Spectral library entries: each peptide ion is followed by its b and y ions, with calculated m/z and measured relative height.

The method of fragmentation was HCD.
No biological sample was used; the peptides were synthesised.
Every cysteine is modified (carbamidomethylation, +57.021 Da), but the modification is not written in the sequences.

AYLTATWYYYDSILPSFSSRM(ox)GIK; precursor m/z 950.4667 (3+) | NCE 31
147.113, 165 y1+
235.108, 876 b2+
348.192, 227 b3+
449.239, 147 b4+
520.277, 89 b5+
563.290, 241 y10++
621.324, 99 b6+
719.890, 141 y13++
858.935, 180 y15++
940.467, 283 y16++
941.487, 340 y8+
1021.998, 460 y17++
1115.038, 221 y18++
1125.572, 999 y10+
1165.562, 225 y19++
1201.080, 292 y20++
1238.656, 334 y11+
1251.604, 167 y21++
1438.772, 136 y13+

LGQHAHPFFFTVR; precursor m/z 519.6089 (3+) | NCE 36
171.113, 64 b2+
175.119, 267 y1+
274.187, 45 y2+
299.171, 31 b3+
322.667, 50 b6++
371.193, 14 b7++
375.235, 143 y3+
436.230, 79 b4+
444.727, 18 b8++
457.250, 78 y7++
507.267, 232 b5+
522.303, 440 y4+
525.780, 53 y8++
629.828, 60 y10++
644.326, 288 b6+
669.372, 987 y5+
722.368, 88 y12++
816.440, 542 y6+
888.448, 11 b8+
913.493, 999 y7+
1050.552, 244 y8+
1121.589, 134 y9+

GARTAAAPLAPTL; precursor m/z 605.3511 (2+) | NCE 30
132.102, 12 y1+
233.150, 95 y2+
285.167, 4 b3+
330.202, 786 y3+
348.693, 131 b8++
386.215, 3 b4+
401.239, 75 y4+
405.235, 64 b9++
440.754, 71 b10++
457.252, 7 b5+
489.280, 19 b11++
528.289, 22 b6+
539.804, 6 b12++
599.326, 160 b7+
611.376, 49 y6+
682.413, 4 y7+
696.379, 7 b8+
809.463, 148 b9+
880.500, 999 b10+
1078.600, 5 b12+

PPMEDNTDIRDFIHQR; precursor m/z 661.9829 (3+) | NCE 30
175.119, 49 y1+
195.113, 6 b2+
326.153, 8 b3+
440.236, 16 y3+
455.196, 15 b4+
486.262, 5 y7++
542.804, 999 y8++
553.320, 15 y4+
570.223, 28 b5+
600.318, 8 y9++
642.780, 22 b11++
650.841, 6 y10++
700.389, 41 y5+
707.863, 144 y11++
765.376, 98 y12++
815.416, 26 y6+
829.898, 217 y13++
841.386, 15 b14++
895.418, 312 y14++
900.340, 284 b8+
905.415, 19 b15++
943.944, 543 y15++
1084.601, 8 y8+